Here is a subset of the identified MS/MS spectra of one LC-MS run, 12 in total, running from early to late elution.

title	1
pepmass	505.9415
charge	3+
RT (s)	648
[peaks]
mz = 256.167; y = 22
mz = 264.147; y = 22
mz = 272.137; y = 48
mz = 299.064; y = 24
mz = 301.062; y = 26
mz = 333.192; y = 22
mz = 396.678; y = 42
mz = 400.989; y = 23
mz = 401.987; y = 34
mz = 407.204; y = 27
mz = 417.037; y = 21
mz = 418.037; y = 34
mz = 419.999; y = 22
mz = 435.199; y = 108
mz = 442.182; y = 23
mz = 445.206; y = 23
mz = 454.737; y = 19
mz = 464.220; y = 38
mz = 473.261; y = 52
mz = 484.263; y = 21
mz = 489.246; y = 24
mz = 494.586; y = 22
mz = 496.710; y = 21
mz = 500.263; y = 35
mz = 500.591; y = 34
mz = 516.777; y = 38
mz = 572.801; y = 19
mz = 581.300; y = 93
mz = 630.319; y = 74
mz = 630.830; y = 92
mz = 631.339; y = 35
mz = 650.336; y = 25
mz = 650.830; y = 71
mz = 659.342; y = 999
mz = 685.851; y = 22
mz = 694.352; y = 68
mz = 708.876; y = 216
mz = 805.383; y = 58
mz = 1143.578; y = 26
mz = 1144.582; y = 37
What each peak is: y8++ = 516.777, y9++ = 581.300, y10++ = 630.830, y11++ = 659.342, y12++ = 708.876, b3 = 256.167, y2-H2O = 272.137, y9-H2O = 1143.578, y11-H2O++ = 650.336, y11-NH3++ = 650.830, p-NH3+++ = 500.263
Proposed peptides:
* VVGVETERVEKDR 90%

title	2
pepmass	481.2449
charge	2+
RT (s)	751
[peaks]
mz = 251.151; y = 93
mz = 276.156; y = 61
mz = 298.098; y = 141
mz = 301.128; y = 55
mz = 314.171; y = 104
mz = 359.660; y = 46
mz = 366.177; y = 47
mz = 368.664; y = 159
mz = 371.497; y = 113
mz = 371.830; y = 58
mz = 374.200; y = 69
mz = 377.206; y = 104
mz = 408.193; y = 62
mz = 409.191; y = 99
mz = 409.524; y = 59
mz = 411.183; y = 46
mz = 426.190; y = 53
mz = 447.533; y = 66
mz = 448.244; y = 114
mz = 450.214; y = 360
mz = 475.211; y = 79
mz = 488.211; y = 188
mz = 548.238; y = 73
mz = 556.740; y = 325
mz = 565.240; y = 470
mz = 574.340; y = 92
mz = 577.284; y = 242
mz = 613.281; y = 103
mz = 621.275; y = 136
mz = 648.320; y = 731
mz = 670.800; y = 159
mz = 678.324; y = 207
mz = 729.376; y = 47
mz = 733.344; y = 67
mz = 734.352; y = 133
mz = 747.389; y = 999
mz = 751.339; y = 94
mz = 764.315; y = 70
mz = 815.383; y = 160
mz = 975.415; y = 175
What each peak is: y2 = 276.156, y3 = 377.206, y4 = 448.244, y5 = 577.284, y6 = 648.320, y7 = 747.389, y7++ = 374.200, b3 = 314.171, b8 = 815.383, y7-H2O = 729.376
Proposed peptides:
* DVVAEATEK 99%
Probably co-isolated: TDLHC(+57.02)HLDGSMR (3+), giving y4 = 450.214, y5 = 565.240, y6 = 678.324, b6 = 764.315, y8 = 975.415

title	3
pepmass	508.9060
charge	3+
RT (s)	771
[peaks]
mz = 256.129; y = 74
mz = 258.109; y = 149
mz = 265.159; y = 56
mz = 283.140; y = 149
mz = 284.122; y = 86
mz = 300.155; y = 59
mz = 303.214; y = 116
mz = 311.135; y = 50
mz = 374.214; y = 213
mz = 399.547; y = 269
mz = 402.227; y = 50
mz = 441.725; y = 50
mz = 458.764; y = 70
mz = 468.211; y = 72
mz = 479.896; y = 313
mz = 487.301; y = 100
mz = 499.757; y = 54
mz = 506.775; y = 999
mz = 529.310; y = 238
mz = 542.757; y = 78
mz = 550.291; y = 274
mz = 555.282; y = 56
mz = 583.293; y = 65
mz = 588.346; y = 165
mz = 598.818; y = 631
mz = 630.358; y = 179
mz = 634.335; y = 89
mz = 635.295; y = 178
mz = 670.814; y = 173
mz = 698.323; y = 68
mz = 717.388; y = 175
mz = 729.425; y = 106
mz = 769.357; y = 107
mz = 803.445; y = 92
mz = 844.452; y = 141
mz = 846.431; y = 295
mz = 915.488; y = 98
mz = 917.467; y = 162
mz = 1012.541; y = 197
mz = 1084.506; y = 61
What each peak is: y5 = 583.293, y6 = 698.323, y7 = 769.357, y8++ = 441.725, y10 = 1084.506, y10++ = 542.757, y12++ = 635.295, y13++ = 670.814, y14+++ = 479.896, b3 = 256.129
Proposed peptides:
* SPAGQSDIADHVDGR 90%
Probably co-isolated: EGAAPSPADVTPEKR (3+), giving b3 = 258.109, y2 = 303.214, y4 = 529.310, y5 = 630.358, y6 = 729.425, y7 = 844.452, y8 = 915.488, y9 = 1012.541

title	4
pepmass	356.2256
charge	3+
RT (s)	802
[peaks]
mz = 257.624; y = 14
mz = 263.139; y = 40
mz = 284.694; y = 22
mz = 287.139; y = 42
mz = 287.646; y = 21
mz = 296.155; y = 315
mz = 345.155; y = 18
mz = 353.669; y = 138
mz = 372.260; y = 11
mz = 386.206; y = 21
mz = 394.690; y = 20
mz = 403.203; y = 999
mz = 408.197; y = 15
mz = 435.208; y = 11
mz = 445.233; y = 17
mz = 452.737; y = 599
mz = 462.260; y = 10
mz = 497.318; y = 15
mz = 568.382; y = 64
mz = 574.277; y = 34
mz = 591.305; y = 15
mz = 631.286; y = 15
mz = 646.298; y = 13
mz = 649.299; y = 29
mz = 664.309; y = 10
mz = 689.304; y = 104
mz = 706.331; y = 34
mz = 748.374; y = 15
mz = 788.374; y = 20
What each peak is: y3 = 372.260, y5 = 568.382, y5++ = 284.694, b3 = 287.139, b4 = 386.206
Proposed peptides:
* TGQVIPVKPK 90%

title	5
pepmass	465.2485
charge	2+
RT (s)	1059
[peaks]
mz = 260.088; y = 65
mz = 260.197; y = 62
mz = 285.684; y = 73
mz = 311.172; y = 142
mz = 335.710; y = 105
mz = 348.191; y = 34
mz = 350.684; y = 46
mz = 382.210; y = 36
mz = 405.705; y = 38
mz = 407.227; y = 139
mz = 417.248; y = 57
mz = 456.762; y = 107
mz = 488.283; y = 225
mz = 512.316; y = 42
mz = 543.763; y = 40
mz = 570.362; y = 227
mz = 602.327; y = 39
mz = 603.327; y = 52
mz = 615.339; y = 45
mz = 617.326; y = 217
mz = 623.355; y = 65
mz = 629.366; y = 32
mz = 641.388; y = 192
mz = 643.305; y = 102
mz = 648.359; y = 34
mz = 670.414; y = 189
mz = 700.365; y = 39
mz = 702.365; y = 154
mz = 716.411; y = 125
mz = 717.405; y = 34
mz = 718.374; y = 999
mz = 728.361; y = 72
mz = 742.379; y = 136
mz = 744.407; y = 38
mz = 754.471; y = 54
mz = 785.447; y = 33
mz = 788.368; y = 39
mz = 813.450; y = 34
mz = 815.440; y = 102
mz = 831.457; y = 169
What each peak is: y2 = 260.197, y6 = 670.414, y6++ = 335.710, y7 = 785.447, b3 = 260.088
Proposed peptides:
* SGDPELALK 90%
Probably co-isolated: VLTEALER (2+), giving y3 = 417.248, y4 = 488.283, y5 = 617.326, y6 = 718.374, y7 = 831.457

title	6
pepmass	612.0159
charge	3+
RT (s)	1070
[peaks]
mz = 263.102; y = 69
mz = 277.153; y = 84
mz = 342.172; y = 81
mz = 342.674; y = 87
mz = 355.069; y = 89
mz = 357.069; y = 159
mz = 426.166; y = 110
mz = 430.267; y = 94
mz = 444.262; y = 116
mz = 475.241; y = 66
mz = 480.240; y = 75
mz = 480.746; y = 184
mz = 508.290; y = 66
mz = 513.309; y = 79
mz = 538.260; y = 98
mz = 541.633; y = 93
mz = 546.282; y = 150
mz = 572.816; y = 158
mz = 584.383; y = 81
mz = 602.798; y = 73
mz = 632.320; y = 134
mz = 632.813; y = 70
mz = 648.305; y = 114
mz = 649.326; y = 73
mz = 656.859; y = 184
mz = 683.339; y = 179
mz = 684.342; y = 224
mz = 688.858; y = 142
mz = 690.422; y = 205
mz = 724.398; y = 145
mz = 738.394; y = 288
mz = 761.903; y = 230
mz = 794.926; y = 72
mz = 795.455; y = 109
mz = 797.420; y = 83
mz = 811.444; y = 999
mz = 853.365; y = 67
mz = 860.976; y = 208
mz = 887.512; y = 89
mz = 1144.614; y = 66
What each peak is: y6 = 690.422, y14++ = 761.903, y15++ = 811.444, y16++ = 860.976, b9 = 887.512, b9++ = 444.262, b10++ = 508.290, b11 = 1144.614, b11++ = 572.816, b13++ = 656.859, b14++ = 738.394, b15++ = 794.926, int YL = 277.153
Proposed peptides:
* LVVARPGGHQEPAYLVK 99%

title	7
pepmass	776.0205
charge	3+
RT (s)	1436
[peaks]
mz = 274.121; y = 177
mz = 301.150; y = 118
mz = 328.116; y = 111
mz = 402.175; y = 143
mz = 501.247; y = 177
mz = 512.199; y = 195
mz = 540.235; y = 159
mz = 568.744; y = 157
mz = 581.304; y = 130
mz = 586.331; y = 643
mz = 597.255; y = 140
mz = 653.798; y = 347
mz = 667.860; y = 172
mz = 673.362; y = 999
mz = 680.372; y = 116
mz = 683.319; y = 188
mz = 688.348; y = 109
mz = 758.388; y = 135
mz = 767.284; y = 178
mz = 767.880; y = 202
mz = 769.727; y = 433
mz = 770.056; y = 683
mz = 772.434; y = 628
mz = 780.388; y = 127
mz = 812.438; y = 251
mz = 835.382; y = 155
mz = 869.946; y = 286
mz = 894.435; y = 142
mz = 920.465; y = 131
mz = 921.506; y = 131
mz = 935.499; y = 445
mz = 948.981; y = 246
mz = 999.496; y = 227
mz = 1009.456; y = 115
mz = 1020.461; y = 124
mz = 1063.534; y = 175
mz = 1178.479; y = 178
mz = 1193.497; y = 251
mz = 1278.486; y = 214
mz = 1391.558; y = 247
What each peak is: y5 = 586.331, y6 = 673.362, y7 = 772.434, y8 = 935.499, y12++ = 688.348, y14++ = 780.388, b7 = 767.284, b12 = 1278.486, b13 = 1391.558, int PDD = 328.116, int PSPDD = 512.199
Proposed peptides:
* SADSDYQPSPDDIYVSPSQVR 90%

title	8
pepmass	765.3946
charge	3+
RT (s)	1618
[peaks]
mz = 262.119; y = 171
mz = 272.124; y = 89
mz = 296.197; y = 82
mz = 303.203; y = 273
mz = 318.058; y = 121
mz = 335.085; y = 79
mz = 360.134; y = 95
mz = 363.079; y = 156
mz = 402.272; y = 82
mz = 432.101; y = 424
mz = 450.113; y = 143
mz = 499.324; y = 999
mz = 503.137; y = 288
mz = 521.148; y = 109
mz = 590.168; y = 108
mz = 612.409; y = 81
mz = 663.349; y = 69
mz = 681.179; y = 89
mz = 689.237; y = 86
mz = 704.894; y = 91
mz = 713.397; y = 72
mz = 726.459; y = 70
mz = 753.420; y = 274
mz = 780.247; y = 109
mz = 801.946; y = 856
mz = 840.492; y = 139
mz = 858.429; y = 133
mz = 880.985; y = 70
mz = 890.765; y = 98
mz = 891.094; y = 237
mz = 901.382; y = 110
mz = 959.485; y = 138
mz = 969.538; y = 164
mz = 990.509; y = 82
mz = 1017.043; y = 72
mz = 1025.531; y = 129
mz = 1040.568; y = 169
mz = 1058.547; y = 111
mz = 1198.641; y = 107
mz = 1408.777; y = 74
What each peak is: y4 = 402.272, y11 = 1198.641, y13 = 1408.777, y13++ = 704.894, y14++ = 753.420, y15++ = 801.946, y17++ = 880.985, y20++ = 1017.043, b2 = 262.119, y9-NH3 = 969.538
Proposed peptides:
* NFSGQGTPPPIPDDVRVDLAAK 90%

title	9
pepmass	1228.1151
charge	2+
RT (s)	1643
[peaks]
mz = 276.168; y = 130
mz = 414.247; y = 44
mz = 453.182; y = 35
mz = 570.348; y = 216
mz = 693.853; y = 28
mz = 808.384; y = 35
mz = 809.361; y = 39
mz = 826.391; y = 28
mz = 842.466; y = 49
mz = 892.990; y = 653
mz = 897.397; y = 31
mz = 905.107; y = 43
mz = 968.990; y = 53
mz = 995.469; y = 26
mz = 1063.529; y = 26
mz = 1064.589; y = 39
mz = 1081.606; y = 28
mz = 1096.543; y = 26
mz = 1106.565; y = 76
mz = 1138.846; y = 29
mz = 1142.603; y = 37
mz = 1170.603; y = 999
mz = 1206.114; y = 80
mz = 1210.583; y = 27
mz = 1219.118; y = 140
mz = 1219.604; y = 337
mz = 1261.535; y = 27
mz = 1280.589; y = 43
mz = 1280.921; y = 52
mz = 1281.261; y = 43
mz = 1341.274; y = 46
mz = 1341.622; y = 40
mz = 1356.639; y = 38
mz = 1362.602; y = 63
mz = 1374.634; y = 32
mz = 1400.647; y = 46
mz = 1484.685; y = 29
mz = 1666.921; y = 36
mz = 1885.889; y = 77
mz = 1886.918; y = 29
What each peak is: y4 = 414.247, y5 = 570.348, y10 = 1081.606, y16++ = 842.466, y17++ = 892.990, y21++ = 1106.565, y23++ = 1170.603, b13 = 1261.535, b14 = 1374.634, b19 = 1885.889, y10-NH3 = 1064.589, b22-H2O++ = 1096.543, p-H2O++ = 1219.118, p-NH3++ = 1219.604
Proposed peptides:
* DGAPSQDTPSSFALPVVTDRPAAR 90%

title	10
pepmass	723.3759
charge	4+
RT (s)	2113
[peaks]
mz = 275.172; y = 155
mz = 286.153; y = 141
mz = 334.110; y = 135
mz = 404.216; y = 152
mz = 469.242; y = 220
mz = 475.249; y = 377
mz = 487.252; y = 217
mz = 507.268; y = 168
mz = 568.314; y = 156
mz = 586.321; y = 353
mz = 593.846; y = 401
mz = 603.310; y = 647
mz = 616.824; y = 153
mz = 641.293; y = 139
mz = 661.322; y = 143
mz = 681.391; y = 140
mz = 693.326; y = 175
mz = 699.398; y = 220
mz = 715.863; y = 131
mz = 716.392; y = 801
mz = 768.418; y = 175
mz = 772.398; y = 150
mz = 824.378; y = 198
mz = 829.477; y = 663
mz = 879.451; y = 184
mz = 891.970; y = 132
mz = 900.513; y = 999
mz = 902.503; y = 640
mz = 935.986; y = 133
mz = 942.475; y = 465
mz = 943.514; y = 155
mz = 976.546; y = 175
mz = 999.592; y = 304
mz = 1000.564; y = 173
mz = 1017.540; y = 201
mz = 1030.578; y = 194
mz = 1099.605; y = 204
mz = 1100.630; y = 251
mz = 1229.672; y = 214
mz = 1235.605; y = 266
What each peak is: y3 = 275.172, y4 = 404.216, y5 = 475.249, y6 = 603.310, y7 = 716.392, y8 = 829.477, y9 = 900.513, y10 = 999.592, y11 = 1100.630, y12 = 1229.672, y19++ = 935.986, b6 = 487.252, b7 = 586.321, b8 = 699.398, b6-H2O = 469.242, b7-H2O = 568.314, b8-H2O = 681.391, b9-H2O = 768.418
Proposed peptides:
* AGASTVVISYAGNEAAAQETVALLQAEGAK 90%

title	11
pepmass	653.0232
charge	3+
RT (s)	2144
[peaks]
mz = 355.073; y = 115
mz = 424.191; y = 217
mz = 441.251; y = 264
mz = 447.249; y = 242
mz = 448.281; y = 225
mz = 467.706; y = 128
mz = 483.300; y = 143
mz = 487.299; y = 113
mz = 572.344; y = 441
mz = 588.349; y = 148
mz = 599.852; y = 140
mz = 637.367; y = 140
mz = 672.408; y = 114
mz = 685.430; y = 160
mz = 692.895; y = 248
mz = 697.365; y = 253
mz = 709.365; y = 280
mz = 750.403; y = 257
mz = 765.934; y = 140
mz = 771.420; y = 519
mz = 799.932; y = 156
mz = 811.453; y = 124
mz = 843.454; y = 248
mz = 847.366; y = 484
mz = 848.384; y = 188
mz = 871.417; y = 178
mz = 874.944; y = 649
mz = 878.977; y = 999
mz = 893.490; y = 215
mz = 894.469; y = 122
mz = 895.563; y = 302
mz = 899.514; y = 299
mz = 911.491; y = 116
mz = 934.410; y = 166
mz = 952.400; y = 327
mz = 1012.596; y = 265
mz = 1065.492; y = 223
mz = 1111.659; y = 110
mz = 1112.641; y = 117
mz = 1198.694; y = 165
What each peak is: y6 = 771.420, y7 = 899.514, y8 = 1012.596, y9 = 1111.659, y10 = 1198.694, y10++ = 599.852, y11++ = 692.895, y12++ = 750.403, y13++ = 799.932, y14++ = 843.454, y15++ = 878.977, y7-H2O++ = 441.251
Proposed peptides:
* TVASVDWSVLKPIWEAR 99%

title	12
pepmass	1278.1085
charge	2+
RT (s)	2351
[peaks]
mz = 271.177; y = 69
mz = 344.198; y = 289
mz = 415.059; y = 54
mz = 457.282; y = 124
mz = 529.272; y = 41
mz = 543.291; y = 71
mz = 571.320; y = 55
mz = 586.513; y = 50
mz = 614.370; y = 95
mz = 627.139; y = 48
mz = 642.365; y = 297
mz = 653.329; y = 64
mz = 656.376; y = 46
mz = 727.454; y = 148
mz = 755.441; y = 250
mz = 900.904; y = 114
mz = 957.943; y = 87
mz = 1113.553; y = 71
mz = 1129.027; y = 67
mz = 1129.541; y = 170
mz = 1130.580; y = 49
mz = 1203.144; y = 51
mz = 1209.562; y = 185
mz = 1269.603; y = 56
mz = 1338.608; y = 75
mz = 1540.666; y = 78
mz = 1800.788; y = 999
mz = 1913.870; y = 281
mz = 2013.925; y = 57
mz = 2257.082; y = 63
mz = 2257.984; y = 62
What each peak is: y5 = 653.329, y10 = 1209.562, y11 = 1338.608, y13 = 1540.666, y15 = 1800.788, y15++ = 900.904, y16 = 1913.870, y19 = 2257.082, y19++ = 1129.027, b6 = 543.291, b7 = 642.365, a7 = 614.370, p-NH3++ = 1269.603, int PFV = 344.198, int LPFV = 457.282
Proposed peptides:
* AGGLPFVLPYSDEPAC(+57.02)VESYLDR 90%

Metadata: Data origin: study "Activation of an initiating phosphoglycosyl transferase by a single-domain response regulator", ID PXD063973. Sample: Myxococcus xanthus DK 1622. Experimental condition: strain: DK1622 background; material: cells. Digestion of the proteins employed trypsin. These are HCD spectra acquired on Orbitrap Exploris 480.